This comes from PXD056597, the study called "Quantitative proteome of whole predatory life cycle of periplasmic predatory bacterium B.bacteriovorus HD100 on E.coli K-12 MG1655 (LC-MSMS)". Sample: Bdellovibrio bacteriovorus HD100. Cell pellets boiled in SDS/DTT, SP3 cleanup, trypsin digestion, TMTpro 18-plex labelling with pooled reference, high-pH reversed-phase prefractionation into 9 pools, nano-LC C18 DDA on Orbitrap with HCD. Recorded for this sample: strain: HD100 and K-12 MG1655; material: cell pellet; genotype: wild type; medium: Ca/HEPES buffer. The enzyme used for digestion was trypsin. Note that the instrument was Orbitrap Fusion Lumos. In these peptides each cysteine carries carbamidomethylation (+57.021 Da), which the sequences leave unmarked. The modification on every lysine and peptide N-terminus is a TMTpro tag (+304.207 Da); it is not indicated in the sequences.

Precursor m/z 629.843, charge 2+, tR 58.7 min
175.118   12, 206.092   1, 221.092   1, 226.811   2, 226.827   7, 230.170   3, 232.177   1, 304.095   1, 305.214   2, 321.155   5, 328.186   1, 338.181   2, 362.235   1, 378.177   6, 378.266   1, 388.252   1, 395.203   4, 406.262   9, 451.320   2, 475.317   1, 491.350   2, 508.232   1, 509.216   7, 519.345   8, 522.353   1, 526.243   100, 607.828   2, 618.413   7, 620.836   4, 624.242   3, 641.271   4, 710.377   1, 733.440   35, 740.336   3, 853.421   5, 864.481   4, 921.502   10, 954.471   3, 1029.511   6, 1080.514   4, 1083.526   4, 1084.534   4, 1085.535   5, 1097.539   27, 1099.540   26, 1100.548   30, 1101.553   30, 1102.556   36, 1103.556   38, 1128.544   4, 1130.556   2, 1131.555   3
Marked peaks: y1 +R = 175.118 | y2 +Y = 338.181 | y3 +G = 395.203 | y4 +M = 526.243 | y5 +D = 641.271 | y6 +V = 740.336 | y7 +I = 853.421 | b1 +T = 406.262 | b2 +I = 519.345 | b3 +V = 618.413 | b4 +D = 733.440 | b5 +M = 864.481 | b6 +G = 921.502 | y2-NH3 = 321.155 | y3-NH3 = 378.177 | y4-H2O = 508.232 | y4-NH3 = 509.216 | y5-NH3 = 624.242 | a1 = 378.266 | a2 = 491.350 | precursor-H2O^2+ = 620.836 | GY internal = 221.092 | DMG internal = 304.095 | IVD internal = 328.186 | cleaved tag = 305.214
Best hit: TIVDMGYR
Confidence: very high
Formula: C49[13C]7H92N12[15N]2O16S | Share of listed intensity explained: 49% | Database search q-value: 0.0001 | From protein: L-glutamate gamma-semialdehyde dehydrogenase (putA, Q6MNK1) | Taxon: Bdellovibrio bacteriovorus | Observed mass: 1257.671 Da | Residues the ladder does not order: none